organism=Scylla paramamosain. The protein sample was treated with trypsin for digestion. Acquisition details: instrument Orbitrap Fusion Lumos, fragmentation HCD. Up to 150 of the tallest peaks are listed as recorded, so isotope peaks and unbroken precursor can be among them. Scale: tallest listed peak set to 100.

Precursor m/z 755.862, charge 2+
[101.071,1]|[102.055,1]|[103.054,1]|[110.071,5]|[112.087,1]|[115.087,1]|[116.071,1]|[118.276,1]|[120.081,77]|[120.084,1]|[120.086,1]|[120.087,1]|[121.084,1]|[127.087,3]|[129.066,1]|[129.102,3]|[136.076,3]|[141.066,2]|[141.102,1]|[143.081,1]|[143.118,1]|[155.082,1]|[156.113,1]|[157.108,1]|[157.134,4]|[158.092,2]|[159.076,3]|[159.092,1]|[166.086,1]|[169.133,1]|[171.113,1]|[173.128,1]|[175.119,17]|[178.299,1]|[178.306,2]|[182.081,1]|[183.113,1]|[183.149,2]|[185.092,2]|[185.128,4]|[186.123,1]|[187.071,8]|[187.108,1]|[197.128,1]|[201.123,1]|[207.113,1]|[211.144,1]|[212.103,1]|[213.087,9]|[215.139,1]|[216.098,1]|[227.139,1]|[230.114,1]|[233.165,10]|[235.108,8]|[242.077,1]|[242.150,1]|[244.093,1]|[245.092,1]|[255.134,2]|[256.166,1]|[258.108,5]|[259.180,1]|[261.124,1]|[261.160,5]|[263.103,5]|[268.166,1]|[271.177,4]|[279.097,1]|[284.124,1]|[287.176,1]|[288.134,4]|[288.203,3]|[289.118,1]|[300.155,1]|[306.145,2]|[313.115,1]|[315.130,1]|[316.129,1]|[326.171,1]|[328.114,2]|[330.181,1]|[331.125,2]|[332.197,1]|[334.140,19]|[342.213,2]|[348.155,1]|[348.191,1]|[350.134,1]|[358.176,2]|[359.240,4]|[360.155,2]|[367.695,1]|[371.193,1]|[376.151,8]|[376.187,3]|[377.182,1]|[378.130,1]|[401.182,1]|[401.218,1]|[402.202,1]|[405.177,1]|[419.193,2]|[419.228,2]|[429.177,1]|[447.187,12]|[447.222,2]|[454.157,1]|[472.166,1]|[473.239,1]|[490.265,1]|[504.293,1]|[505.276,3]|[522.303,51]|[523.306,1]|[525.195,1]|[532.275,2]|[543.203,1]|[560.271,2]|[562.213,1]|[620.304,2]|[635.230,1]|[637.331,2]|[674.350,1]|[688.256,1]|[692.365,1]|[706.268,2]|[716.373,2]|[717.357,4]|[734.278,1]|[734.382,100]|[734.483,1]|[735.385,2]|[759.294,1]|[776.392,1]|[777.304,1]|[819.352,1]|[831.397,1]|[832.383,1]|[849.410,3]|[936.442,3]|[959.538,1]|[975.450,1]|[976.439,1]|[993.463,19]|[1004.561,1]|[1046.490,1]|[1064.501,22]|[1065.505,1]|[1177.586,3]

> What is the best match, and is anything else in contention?
ADFLAGSDPDYAIR
Confidence in the match: 0.99

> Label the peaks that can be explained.
y1: 175.119
y2: 288.203
y3: 359.240
y4: 522.303
y5: 637.331
y6: 734.382
y7: 849.410
y8: 936.442
y9: 993.463
y10: 1064.501
y11: 1177.586
b2: 187.071
b3: 334.140
b4: 447.222
y1-18: 157.108
y1-17: 158.092
y2-17: 271.177
y3-17: 342.213
y4-18: 504.293
y4-17: 505.276
y5-17: 620.304
y6-18: 716.373
y6-17: 717.357
y7-18: 831.397
y7-17: 832.383
y9-18: 975.450
y9-17: 976.439
y10-18: 1046.490
b3-18: 316.129
a2: 159.076
a3: 306.145
a4: 419.228
AG-28 internal: 101.071
AG internal: 129.066
LA-28 internal: 157.134
DP-28 internal: 185.092
LA internal: 185.128
YA-28 internal: 207.113
DP internal: 213.087
AGS internal: 216.098
FL-28 internal: 233.165
YA internal: 235.108
LAG internal: 242.150
FL internal: 261.160
DF internal: 263.103
DY internal: 279.097
DPD internal: 328.114
AGSD internal: 331.125
FLA internal: 332.197
YAI internal: 348.191
DYA internal: 350.134
PDY internal: 376.151
DFL internal: 376.187
PDYA internal: 447.187
PDYAI internal: 560.271
imm(R-17): 112.087
imm(F): 120.081
imm(Y): 136.076
y4 isotope: 523.306
y6 isotope: 735.385
y10 isotope: 1065.505

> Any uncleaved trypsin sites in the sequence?
The peptide contains none.